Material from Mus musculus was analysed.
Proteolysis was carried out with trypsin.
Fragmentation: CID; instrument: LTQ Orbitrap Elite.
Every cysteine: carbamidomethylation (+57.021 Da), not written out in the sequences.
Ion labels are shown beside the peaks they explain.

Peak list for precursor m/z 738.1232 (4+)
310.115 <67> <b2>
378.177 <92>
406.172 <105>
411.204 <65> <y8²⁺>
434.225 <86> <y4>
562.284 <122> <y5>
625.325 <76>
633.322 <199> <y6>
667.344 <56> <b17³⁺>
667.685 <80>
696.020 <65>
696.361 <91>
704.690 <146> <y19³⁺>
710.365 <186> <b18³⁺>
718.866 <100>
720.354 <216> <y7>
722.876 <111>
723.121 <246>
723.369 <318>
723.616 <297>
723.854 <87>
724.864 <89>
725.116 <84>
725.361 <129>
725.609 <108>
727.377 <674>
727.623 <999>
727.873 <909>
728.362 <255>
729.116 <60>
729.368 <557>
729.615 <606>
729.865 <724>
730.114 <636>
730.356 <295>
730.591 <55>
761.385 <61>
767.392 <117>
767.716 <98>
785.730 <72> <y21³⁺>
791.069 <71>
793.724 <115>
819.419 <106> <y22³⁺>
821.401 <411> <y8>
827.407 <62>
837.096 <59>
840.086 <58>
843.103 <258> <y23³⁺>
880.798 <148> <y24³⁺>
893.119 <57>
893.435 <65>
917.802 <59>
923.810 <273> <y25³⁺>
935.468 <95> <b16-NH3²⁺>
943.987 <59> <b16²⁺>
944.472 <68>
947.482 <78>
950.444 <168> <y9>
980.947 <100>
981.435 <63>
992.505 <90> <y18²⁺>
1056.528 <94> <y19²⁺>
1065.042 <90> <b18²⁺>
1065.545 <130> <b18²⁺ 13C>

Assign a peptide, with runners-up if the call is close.
1. [Carbamyl]-HELATSRQELQVLHSNLETSAQSEAK, probability 85%

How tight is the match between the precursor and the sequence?
The error is +1.7 ppm relative to the theoretical m/z of 738.1220.

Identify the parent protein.
Huntingtin-interacting protein 1 (Hip1, Q8VD75), residues 532 to 557.

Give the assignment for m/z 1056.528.
What appears at m/z 1056.528 is y19²⁺, namely the last 19 residues (QELQVLHSNLETSAQSEAK), charge 2+.

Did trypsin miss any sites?
1, C-terminal to R7.